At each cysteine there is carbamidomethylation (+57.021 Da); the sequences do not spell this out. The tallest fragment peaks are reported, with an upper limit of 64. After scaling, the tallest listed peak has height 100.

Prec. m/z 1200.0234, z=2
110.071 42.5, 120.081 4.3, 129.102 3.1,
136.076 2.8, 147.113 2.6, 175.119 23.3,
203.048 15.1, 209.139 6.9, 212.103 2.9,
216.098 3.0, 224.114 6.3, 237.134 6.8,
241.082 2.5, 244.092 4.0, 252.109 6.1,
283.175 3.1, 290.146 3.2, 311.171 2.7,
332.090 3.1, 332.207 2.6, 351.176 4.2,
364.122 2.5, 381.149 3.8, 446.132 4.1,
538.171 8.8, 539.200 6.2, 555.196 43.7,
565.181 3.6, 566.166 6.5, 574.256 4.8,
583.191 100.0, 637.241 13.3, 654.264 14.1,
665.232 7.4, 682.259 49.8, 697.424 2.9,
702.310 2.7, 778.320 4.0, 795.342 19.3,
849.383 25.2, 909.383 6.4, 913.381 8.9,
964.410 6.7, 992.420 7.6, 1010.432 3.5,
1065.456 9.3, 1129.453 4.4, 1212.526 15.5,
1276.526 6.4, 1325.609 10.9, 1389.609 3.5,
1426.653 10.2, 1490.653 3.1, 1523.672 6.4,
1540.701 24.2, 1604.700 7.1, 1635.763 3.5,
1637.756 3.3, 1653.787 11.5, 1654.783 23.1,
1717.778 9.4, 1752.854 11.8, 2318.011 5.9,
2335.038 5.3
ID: (+42.01)-CENHVINTLFTDFQSNM(+15.99)DR
Conf.: near certain, 99%
Formula: C100H151N29O36S2 | Monoisotopic mass: 2398.0318 Da | Precursor mass error: +0.2 ppm | Matched intensity: 85% | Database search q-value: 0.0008 | Species: Spodoptera frugiperda | Neutral mass: 2398.032 Da
Labelled peaks:
y1 +R: 175.119
y2 +D: 290.146
y7: 913.381
y9 +TD: 1129.453
y10 +F: 1276.526
y11 +L: 1389.609
y12 +T: 1490.653
y13 +N: 1604.700
y14 +I: 1717.778
b1 +(+42.01)-C: 203.048
b2 +E: 332.090
b3 +N: 446.132
b4 +H: 583.191
b5 +V: 682.259
b6 +I: 795.342
b7 +N: 909.383
b8 +T: 1010.432
y5-CH4SO: 574.256
y6-CH4SO: 702.310
y7-CH4SO: 849.383
y8-CH4SO: 964.410
y9-CH4SO: 1065.456
y10-CH4SO: 1212.526
y11-CH4SO: 1325.609
y12-CH4SO: 1426.653
y13-CH4SO: 1540.701
y14-CH4SO: 1653.787
y15-CH4SO: 1752.854
b4-H2O: 565.181
b4-NH3: 566.166
b5-NH3: 665.232
b6-NH3: 778.320
b8-H2O: 992.420
a4: 555.196
a5: 654.264
int(HV-CO): 209.139
int(NT): 216.098
int(NH-CO): 224.114
int(HV): 237.134
int(EN): 244.092
int(NH): 252.109
int(NHV): 351.176
int(ENH): 381.149
imm(H): 110.071
imm(F): 120.081

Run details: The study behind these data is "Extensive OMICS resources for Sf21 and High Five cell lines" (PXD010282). Organisms in this study: Spodoptera frugiperda and Trichoplusia ni. The digesting enzyme was trypsin. Multiply charged fragments may be listed at their singly charged m/z, since the data were charge-deconvoluted.